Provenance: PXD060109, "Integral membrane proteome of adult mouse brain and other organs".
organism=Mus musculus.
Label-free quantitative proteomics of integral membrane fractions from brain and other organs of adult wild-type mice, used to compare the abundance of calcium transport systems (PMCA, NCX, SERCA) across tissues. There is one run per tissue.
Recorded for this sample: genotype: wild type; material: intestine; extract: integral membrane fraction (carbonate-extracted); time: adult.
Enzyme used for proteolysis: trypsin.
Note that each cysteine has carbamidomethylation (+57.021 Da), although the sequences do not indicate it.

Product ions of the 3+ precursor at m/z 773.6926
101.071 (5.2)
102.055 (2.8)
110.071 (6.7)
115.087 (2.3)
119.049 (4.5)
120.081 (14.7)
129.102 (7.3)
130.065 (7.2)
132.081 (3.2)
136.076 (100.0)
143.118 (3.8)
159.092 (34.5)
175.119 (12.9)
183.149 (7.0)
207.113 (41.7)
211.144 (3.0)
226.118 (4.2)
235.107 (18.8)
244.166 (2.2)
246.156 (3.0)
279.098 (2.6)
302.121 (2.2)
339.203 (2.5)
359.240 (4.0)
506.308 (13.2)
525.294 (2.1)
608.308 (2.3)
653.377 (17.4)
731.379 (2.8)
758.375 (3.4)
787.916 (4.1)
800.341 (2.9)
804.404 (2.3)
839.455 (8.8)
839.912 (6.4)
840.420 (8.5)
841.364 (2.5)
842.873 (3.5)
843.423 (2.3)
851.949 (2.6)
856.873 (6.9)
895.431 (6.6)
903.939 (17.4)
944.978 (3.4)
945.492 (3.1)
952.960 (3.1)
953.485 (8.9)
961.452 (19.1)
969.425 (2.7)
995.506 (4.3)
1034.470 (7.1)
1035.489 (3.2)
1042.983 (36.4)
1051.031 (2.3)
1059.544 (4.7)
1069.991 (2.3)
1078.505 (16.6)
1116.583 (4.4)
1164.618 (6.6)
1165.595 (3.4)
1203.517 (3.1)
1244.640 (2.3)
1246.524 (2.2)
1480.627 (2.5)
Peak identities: 175.119: y1 | 246.156: y2 | 359.240: y3 | 506.308: y4 | 653.377: y5 | 839.455: y6 | 758.375: y11(2+) | 839.912: y12(2+) | 903.939: y13(2+) | 961.452: y14(2+) | 1042.983: y15(2+) | 1078.505: y16(2+) | 235.107: b2 | 1203.517: b9 | 1480.627: b11 | 895.431: y13-NH3(2+) | 1034.470: y15-NH3(2+) | 1069.991: y16-NH3(2+) | 207.113: a2 | 279.098: int(YD) | 101.071: Imm-Q | 120.081: Imm-F | 136.076: Imm-Y | 159.092: Imm-W | 840.420: y12(2+) isotope
Candidate: YAYDQYRDQYNWFFLAR 99%
PTMs: none
Chemical formula: C111H143N27O29
Explained intensity: 73%
Backbone bonds with an ion: 13 of 16
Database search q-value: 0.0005
Protein match: C1GALT1-specific chaperone 1 (C1galt1c1, Q9JMG2)
Position in protein: 126-142
Protein's organism: Mus musculus
Measured neutral mass: 2318.056 Da